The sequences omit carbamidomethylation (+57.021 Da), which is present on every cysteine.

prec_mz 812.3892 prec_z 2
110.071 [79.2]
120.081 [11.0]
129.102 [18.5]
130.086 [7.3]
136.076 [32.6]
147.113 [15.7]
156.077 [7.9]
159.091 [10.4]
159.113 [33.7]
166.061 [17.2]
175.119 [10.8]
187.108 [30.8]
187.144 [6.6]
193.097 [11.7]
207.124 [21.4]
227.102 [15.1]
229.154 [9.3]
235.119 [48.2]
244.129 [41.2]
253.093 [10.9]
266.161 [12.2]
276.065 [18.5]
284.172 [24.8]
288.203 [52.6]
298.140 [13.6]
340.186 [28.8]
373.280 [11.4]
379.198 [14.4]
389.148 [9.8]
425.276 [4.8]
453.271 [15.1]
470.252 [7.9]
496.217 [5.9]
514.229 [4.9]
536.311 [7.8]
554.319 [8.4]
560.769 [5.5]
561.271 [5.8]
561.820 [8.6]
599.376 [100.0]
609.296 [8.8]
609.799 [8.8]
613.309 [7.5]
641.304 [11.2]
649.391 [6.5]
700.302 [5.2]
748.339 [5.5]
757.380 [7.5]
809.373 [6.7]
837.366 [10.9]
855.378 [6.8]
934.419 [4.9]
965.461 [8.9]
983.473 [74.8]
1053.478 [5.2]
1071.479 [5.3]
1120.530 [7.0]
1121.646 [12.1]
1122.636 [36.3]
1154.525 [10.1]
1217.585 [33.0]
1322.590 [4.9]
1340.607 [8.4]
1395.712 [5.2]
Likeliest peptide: SVGYPHPEWTWHK, probability 99%
Modifications: none
Formula: C78H102N20O19
Calculated mass: 1622.7630 Da
Mass error: +0.5 ppm
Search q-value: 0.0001
Order taken from the database: S1-V2, P7-E8
Interpreted peaks:
- imm. H, 110.071
- y1-18, 129.102
- y1-17, 130.086
- imm. Y, 136.076
- y1, 147.113
- imm. W, 159.091
- a2, 159.113
- b2, 187.108
- int(PH-28), 207.124
- int(PE), 227.102
- int(PH), 235.119
- b3, 244.129
- y2-18, 266.161
- y2, 284.172
- y3, 470.252
- int(PEWT), 514.229
- y8^2, 560.769
- y8^2+i, 561.271
- y9^2, 609.296
- y9^2+i, 609.799
- a6, 613.309
- b6, 641.304
- int(PHPEWT), 748.339
- y5, 757.380
- int(PEWTWH), 837.366
- y7-18, 965.461
- y7, 983.473
- b9, 1053.478
- y8, 1120.530
- b10, 1154.525
- y9, 1217.585
- b11-18, 1322.590
- b11, 1340.607

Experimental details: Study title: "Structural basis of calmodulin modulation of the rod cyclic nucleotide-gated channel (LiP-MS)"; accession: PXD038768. In terms of species, the sample is from Bos taurus. Sample conditions: material: rod outer segment membranes. The protein sample was treated with trypsin for digestion. Instrument = Orbitrap Exploris 480; fragmentation = HCD.